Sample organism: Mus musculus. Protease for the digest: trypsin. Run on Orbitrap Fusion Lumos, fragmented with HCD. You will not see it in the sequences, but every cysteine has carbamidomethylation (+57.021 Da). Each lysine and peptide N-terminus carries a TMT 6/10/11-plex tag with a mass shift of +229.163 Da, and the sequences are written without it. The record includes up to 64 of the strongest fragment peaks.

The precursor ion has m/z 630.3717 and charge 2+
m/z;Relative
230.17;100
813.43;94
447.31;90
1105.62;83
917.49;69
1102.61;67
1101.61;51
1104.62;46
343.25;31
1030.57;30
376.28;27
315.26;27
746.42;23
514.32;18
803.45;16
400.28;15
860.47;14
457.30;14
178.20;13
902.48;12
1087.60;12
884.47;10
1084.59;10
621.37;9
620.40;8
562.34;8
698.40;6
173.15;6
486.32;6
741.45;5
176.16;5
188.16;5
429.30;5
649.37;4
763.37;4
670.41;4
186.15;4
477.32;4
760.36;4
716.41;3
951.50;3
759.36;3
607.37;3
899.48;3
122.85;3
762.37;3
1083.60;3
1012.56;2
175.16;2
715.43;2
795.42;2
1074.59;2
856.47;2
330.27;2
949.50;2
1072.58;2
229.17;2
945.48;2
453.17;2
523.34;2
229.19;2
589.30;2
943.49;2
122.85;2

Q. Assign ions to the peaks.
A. 376.28 -> y1 +K, 447.31 -> y2 +A, 562.34 -> y3 +D, 649.37 -> y4 +S, 746.42 -> y5 +P, 803.45 -> y6 +G, 860.47 -> y7 +G, 917.49 -> y8 +G, 343.25 -> b1 +L, 400.28 -> b2 +G, 457.30 -> b3 +G, 514.32 -> b4 +G, 698.40 -> b6 +PS, 813.43 -> b7 +D, 884.47 -> b8 +A, 899.48 -> y8-H2O, 795.42 -> b7-H2O, 315.26 -> a1, 429.30 -> a3, 486.32 -> a4, 670.41 -> a6, 856.47 -> a8, 621.37 -> parent-H2O++, 230.17 -> intact tag

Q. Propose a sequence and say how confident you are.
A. {"LGGGPSDAK": 0.99}

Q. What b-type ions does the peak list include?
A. b1, b2, b3, b4, b6, b7 and b8.